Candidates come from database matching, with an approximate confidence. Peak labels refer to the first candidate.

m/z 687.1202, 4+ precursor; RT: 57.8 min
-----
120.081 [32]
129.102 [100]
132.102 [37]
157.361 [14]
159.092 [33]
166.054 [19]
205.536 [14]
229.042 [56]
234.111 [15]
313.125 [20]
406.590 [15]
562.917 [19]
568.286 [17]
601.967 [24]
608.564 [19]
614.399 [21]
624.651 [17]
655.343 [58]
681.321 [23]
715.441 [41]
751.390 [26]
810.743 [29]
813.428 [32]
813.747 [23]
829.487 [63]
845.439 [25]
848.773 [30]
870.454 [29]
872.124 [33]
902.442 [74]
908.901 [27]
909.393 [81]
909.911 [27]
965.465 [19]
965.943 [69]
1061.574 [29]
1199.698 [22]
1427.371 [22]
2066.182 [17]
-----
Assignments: 132.10 (y1 +I) | 614.40 (y6) | 715.44 (y7 +T) | 829.49 (y8 +N) | 845.44 (b15^2) | 902.44 (b16^2 +N) | 601.97 (b16^3) | 810.74 (b22^3) | 872.12 (b24^3 +IA)
Leading candidate: KC[+57.0215]QRAGITVRM[+15.9949]VTGDNINTARAIAI [highly likely, 90%]
Chemical formula: C113H201N39O36S2
Theoretical neutral mass: 2744.4538 Da
Precursor error: -0.8 ppm
Backbone bonds with an ion: 7 of 24
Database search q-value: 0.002
Protein: Plasma membrane calcium-transporting ATPase 2 (ATP2B2, Q01814)
Taxon: Homo sapiens
Precursor neutral mass: 2744.452 Da
Order not fixed by the main ion series: K1-D15, A20-A22, I23-A24

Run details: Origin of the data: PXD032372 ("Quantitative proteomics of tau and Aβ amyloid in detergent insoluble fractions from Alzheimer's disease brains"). The sample analysed here came from Homo sapiens. 1% sarkosyl extraction of frontal cortex, 100,000g pellet, trypsin or Lys-N digestion, stable isotope labelled standards, label-free LC-MS/MS on Orbitrap. The sample: material: frontal cortex; clinical group: Alzheimer's disease. Enzyme used for proteolysis: Lys-N. The spectra come from Orbitrap Eclipse, and fragmentation was by HCD.